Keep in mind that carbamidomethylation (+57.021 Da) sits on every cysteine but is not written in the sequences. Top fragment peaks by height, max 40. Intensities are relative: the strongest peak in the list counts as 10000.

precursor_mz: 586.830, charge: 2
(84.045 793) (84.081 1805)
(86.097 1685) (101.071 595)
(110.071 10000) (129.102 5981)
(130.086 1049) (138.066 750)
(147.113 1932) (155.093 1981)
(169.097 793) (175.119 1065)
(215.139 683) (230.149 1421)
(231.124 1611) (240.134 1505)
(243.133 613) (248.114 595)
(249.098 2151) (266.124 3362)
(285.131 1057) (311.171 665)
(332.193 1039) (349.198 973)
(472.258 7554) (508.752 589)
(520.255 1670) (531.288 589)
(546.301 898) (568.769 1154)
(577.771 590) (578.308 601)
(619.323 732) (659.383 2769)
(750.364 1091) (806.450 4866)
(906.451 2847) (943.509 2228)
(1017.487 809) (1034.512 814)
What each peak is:
m/z 84.081: immonium K-17
m/z 86.097: immonium L/I
m/z 110.071: immonium H
m/z 175.119: y1
m/z 230.149: b2
m/z 349.198: b3-18
m/z 472.258: y8^2
m/z 546.301: y5
m/z 659.383: y6
m/z 806.450: y7
m/z 943.509: y8
Top hit: TKHFLNSLGR, 99%
Mods: none
Molecular formula: C52H85N17O14
Monoisotopic mass: 1171.6462 Da
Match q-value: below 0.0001
Source protein: Rab proteins geranylgeranyltransferase component A (100116455, A0A7M7G2A1)
Location: 286-295

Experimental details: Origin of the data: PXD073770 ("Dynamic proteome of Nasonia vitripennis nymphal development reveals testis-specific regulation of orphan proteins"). Species of origin: Nasonia vitripennis. Enzyme used for proteolysis: trypsin. The mass spectrometer used for acquisition was Q Exactive HF.